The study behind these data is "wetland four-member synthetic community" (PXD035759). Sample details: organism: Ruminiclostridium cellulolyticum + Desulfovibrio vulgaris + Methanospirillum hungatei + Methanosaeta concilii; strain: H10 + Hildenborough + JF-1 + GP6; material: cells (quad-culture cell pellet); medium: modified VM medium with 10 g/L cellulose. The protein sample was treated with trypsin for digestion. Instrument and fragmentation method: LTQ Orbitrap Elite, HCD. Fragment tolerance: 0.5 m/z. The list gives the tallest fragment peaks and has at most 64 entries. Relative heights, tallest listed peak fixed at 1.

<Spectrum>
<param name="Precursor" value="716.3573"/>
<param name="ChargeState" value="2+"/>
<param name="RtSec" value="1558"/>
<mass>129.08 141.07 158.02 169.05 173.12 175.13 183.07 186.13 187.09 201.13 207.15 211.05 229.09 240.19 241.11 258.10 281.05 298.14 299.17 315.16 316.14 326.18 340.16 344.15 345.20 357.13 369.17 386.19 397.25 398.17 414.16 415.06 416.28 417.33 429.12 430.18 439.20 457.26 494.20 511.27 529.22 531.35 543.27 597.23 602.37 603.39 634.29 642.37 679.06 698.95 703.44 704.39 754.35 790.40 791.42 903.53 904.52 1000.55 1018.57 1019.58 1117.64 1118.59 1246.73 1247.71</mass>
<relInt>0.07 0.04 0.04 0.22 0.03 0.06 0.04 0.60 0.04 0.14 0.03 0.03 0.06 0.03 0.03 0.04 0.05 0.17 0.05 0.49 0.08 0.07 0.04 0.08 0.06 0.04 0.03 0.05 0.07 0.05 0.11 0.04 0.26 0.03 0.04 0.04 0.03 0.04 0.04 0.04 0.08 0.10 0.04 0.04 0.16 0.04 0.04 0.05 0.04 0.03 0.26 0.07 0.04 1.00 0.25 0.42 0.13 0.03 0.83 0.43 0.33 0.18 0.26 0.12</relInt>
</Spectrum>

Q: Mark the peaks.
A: 175.13 -> y1 +R, 416.28 -> y4 +AAV, 531.35 -> y5 +D, 602.37 -> y6 +A, 703.44 -> y7 +T, 790.40 -> y8 +S, 903.53 -> y9 +I, 1018.57 -> y10 +D, 1117.64 -> y11 +V, 1246.73 -> y12 +E, 186.13 -> b2 +GQ, 315.16 -> b3 +E, 414.16 -> b4 +V, 529.22 -> b5 +D, 642.37 -> b6 +I, 1000.55 -> y10-H2O, 169.05 -> b2-NH3, 298.14 -> b3-NH3, 397.25 -> b4-NH3, 511.27 -> b5-H2O, 386.19 -> a4, 415.06 -> b4 iso1, 417.33 -> y4 iso1, 603.39 -> y6 iso1, 704.39 -> y7 iso1, 791.42 -> y8 iso1, 904.52 -> y9 iso1, 1019.58 -> y10 iso1, 1118.59 -> y11 iso1, 1247.71 -> y12 iso1

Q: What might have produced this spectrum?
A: {"GQEVDISTADAAVR": "high, 99%"}

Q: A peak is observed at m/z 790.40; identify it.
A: The peak at m/z 790.40 is y8: the last 8 residues (STADAAVR), charge 1+.

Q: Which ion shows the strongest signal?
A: That's y8 at m/z 790.40, in other words the last 8 residues (STADAAVR), charge 1+.